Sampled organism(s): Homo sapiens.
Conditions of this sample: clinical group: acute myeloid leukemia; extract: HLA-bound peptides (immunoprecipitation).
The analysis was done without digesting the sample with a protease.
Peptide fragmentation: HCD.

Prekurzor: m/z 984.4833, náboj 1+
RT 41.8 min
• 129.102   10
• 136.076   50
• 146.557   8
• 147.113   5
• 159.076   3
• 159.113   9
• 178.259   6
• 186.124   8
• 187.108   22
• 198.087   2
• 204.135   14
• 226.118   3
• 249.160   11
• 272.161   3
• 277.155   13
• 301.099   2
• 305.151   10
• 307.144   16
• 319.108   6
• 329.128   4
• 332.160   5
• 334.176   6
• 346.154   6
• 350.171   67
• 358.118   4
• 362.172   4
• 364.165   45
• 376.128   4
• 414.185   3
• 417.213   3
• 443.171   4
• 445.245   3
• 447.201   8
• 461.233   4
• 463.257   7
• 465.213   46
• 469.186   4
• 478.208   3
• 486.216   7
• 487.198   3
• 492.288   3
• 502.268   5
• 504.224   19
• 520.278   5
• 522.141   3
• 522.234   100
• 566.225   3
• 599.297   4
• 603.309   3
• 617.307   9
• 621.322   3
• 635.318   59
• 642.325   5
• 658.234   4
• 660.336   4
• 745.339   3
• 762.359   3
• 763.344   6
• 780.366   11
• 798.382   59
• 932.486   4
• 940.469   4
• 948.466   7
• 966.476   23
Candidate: SVYLGTGCGK, probability 99%
Modifications: none; Elemental formula: C42H69N11O14S; Theoretical neutral mass: 983.4746 Da; Bond coverage: 8 of 9; From protein: CDKN2A-interacting protein (CDKN2AIP, Q9NXV6); Precursor neutral mass: 983.476 Da
Assignments: 522.234 -> y6, 350.171 -> b3, 635.318 -> y7, 798.382 -> y8, 136.076 -> immonium Y, 465.213 -> y5, 364.165 -> y4, 966.476 -> precursor-H2O, 187.108 -> b2, 504.224 -> y6-H2O, 307.144 -> y3, 204.135 -> y2, 277.155 -> int(YL), 249.160 -> int(YL-CO), 780.366 -> y8-H2O, 129.102 -> y1-H2O, 159.113 -> a2, 617.307 -> y7-H2O, 447.201 -> y5-H2O, 186.124 -> y2-H2O, 463.257 -> b4, 763.344 -> b8-H2O, 334.176 -> int(YLG), 319.108 -> int(GTGC), 346.154 -> y4-H2O, 520.278 -> b5, 147.113 -> y1, 502.268 -> b5-H2O, 660.336 -> b7-H2O, 603.309 -> b6-H2O, 621.322 -> b6, 272.161 -> int(LGT), 159.076 -> int(GT)